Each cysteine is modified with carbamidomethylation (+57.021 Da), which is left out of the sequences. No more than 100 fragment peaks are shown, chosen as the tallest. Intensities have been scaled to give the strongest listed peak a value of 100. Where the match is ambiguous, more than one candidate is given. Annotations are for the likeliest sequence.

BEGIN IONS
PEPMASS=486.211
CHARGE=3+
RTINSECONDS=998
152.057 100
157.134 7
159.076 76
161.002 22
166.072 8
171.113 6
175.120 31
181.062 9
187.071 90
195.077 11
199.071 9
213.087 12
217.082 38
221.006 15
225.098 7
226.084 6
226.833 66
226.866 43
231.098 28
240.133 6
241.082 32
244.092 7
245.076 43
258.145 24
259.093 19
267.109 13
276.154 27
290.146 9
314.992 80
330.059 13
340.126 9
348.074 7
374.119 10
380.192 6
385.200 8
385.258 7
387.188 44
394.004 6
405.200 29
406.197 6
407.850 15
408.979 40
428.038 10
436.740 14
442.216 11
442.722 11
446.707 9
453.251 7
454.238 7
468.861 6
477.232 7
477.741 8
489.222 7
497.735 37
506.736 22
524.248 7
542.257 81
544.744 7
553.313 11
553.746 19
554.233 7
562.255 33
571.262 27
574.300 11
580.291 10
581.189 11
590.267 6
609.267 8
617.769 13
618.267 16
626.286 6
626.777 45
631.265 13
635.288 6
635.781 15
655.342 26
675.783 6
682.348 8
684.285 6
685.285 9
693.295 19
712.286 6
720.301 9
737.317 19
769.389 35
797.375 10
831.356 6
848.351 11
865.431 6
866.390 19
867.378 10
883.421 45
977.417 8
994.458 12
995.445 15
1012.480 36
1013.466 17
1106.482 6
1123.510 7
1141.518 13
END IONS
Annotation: 276.154 y2, 405.200 y3, 542.257 y4, 655.342 y5, 769.389 y6, 385.200 y6(2+), 883.421 y7, 442.216 y7(2+), 1012.480 y8, 506.736 y8(2+), 1141.518 y9, 571.262 y9(2+), 635.781 y10(2+), 693.295 y11(2+), 187.071 b2, 258.145 y2-H2O, 387.188 y3-H2O, 524.248 y4-H2O, 865.431 y7-H2O, 866.390 y7-NH3, 994.458 y8-H2O, 995.445 y8-NH3, 497.735 y8-H2O(2+), 1123.510 y9-H2O, 562.255 y9-H2O(2+), 626.777 y10-H2O(2+), 684.285 y11-H2O(2+), 159.076 a2, 217.082 int DE-CO, 226.084 int EN-H2O, 231.098 int EE-CO, 241.082 int EE-H2O, 244.092 int EN, 245.076 int DE, 259.093 int EE, 267.109 int HE, 374.119 int DEE, 380.192 int LHE, 442.722 y7(2+)+i
Proposed sequence: ADEEENNLHEEK
Estimated probability: 99%
Formula: C58H89N17O27 | Calculated mass: 1455.6114 Da | Backbone bonds with an ion: 10 of 11 | Protein match: Formate dehydrogenase-O iron-sulfur subunit (fdoH, P0AAJ5) | Residues: 284-295 | Species: Escherichia coli | Observed mass: 1455.611 Da | Order not shown by the fragments: E11-K12
Probable co-eluting peptide: ALRPDEDR (2+, m/z 486.25): 175.120 y1, 290.146 y2, 553.313 b5, 631.265 y5, 682.348 b6, 797.375 b7

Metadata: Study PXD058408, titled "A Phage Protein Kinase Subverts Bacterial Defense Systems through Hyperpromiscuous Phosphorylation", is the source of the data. The sample originates from Escherichia coli. Recorded for this sample: material: cells. Proteins were proteolysed with trypsin. Method used for fragmentation: HCD.